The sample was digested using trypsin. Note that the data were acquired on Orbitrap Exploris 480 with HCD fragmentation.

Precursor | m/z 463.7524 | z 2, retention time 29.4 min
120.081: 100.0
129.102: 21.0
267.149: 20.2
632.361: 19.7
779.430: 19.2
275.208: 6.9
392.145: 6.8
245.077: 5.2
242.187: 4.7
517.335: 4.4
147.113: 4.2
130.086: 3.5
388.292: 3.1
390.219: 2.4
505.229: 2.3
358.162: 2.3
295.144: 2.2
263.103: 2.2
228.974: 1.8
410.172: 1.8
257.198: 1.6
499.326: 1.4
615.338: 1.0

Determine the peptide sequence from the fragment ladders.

Given a precursor m/z of 463.7524 and a charge of 2+, the neutral mass equals 925.490 Da.

y series from the C-terminal end, starting value H2O + H+ (19.018):
y1 147.113: +128.095 = K
y2 275.208: +128.095 = K
y3 388.292: +113.084 = L/I
y4 517.335: +129.043 = E
y5 632.361: +115.026 = D
y6 779.430: +147.069 = F
MH+ minus the last y ion: 147.07 = F

The b series is read from the N-terminus and starts from a proton (1.007):
b2 295.144: +294.137 = a mass that would fit F + F
b3 410.172: +115.028 = D

The matched peptide is FFDELKK, calculated mass 925.491 Da. The ladders do not distinguish L from I.

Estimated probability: 0.99
Peak annotations: 120.081 = imm. F | 129.102 = y1-H2O | 130.086 = y1-NH3 | 147.113 = y1 | 242.187 = LK internal | 245.077 = DE internal | 257.198 = y2-H2O | 263.103 = FD internal | 267.149 = a2 | 275.208 = y2 | 295.144 = b2 | 358.162 = DEL internal | 388.292 = y3 | 390.219 = y6²⁺ | 392.145 = FDE internal | 410.172 = b3 | 499.326 = y4-H2O | 505.229 = FDEL internal | 517.335 = y4 | 615.338 = y5-NH3 | 632.361 = y5 | 779.430 = y6